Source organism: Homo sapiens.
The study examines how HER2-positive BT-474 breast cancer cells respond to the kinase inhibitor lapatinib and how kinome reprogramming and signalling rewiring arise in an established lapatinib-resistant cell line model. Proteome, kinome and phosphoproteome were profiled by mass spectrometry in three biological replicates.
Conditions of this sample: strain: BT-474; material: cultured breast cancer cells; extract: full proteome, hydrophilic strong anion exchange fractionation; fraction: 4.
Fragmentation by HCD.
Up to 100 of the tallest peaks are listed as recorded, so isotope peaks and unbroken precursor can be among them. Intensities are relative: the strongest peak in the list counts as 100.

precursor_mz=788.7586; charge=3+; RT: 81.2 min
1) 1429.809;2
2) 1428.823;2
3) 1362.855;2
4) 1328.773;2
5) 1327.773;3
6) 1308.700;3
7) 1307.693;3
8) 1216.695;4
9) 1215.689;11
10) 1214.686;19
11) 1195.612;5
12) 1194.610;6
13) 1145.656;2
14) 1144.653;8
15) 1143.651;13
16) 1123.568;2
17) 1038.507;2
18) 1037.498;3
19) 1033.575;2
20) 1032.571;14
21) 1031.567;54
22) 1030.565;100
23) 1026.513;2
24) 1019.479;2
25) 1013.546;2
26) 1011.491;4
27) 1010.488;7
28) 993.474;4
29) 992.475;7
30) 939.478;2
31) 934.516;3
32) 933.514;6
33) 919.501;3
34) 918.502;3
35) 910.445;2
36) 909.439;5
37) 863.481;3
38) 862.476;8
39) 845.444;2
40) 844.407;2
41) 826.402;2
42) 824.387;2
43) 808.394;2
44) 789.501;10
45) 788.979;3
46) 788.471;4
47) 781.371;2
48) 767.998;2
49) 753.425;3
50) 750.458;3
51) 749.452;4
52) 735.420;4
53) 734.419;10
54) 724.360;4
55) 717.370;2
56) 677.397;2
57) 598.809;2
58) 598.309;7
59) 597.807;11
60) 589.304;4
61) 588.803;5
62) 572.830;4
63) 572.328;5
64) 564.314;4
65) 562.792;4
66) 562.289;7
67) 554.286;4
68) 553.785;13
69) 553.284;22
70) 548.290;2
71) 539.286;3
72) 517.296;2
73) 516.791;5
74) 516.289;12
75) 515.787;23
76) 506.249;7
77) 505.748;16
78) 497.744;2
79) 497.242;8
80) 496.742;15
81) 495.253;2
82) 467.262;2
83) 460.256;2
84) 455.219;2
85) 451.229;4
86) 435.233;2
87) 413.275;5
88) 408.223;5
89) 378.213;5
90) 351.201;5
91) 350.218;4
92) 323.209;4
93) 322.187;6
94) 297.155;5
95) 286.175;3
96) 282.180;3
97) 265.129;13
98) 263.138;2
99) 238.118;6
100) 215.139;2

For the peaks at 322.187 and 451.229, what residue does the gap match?
Peak-to-peak difference 129.042; matches glutamate (E), residue mass 129.043.

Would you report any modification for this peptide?
No, none.

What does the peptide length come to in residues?
Peptide length = 24 residues.

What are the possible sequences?
1. GPGPGGLQSGQTIALPAQGLIEFR (confidence 99%)

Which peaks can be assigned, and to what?
215.14 is TI internal, 282.18 is ALP internal, 286.18 is TIA internal, 297.16 is PAQ internal, 322.19 is y2, 451.23 is y3, 467.26 is y8^2, 515.79 is y9^2, 516.29 is y9^2 13C, 516.79 is y9^2 13C2, 517.30 is y9^2 13C3, 564.31 is y4, 572.33 is y10^2, 572.83 is y10^2 13C, 677.40 is y5, 734.42 is y6, 735.42 is y6 13C, 808.39 is b10, 845.44 is y7-NH3, 862.48 is y7, 863.48 is y7 13C, 933.51 is y8, 934.52 is y8 13C, 1013.55 is y9-NH3, 1030.57 is y9, 1031.57 is y9 13C, 1032.57 is y9 13C2, 1033.58 is y9 13C3, 1037.50 is b12, 1038.51 is b12 13C, 1143.65 is y10, 1144.65 is y10 13C, 1145.66 is y10 13C2, 1214.69 is y11, 1215.69 is y11 13C, 1216.70 is y11 13C2, 1327.77 is y12, 1328.77 is y12 13C, 1428.82 is y13

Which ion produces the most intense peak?
The ion at m/z 1030.565 is y9, corresponding to the last 9 residues (PAQGLIEFR), charge 1+.